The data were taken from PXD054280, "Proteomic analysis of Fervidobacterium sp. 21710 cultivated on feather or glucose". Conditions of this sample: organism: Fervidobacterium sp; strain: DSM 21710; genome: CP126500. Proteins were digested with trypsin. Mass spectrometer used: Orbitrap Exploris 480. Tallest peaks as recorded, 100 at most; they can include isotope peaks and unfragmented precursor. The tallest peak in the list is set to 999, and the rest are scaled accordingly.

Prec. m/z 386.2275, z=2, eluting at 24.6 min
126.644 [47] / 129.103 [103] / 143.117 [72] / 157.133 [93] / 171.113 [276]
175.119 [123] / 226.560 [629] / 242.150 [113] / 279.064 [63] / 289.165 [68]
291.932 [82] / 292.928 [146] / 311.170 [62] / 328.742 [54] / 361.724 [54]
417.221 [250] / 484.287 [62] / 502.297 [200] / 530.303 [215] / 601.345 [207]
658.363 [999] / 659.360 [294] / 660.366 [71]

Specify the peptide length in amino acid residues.
The peptide has 7 residues.

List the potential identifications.
LGAIQNR (very strong)

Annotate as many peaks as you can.
* 658.363 = y6
* 171.113 = b2
* 417.221 = y3
* 530.303 = y4
* 601.345 = y5
* 175.119 = y1
* 242.150 = b3
* 143.117 = a2
* 289.165 = y2